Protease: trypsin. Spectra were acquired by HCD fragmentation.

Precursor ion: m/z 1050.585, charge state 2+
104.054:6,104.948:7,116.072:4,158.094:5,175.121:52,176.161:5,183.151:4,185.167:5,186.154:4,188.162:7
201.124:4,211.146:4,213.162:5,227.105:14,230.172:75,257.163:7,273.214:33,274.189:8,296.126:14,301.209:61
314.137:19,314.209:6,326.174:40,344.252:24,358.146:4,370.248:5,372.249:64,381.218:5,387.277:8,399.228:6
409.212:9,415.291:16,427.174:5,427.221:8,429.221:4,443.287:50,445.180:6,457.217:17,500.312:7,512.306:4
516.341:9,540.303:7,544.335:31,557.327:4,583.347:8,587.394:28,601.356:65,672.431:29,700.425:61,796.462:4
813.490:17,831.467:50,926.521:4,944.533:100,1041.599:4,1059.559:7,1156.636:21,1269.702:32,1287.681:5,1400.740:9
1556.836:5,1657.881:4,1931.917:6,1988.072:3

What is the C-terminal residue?
Arginine, written R.

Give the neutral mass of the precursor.
2099.155 Da, the result of (m/z minus 1.00728) times 2.

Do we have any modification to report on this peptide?
Yes, this peptide has a TMT 6/10/11-plex tag on the N-terminus.

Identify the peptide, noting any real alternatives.
(tmt)-AAATGVMPLDMPESILVR
Conf.: 99%

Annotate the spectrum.
y1: 175.121
y2: 274.189
y3: 387.277
y5: 587.394
y7: 813.490
y8: 944.533
y9: 1059.559
y11: 1269.702
y12: 1400.740
y14: 1556.836
y15: 1657.881
b1: 301.209
b2: 372.249
b3: 443.287
b4: 544.335
b5: 601.356
b6: 700.425
b7: 831.467
b9: 1041.599
b10: 1156.636
b11: 1287.681
y1-NH3: 158.094
y2-NH3: 257.163
y3-NH3: 370.248
y7-NH3: 796.462
y8-H2O: 926.521
b5-H2O: 583.347
a1: 273.214
a2: 344.252
a3: 415.291
a4: 516.341
a6: 672.431
internal PL-CO: 183.151
internal LV-CO: 185.167
internal SI: 201.124
internal PL: 211.146
internal LV: 213.162
internal PE: 227.105
internal PES-H2O: 296.126
internal PES: 314.137
internal SIL: 314.209
internal PLD: 326.174
internal MPE: 358.146
internal PESI: 427.221
internal MPES: 445.180
internal MPLD: 457.217
imm(M): 104.054
cleaved tag: 230.172

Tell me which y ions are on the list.
y1, y2, y3, y5, y7, y8, y9, y11, y12, y14 and y15.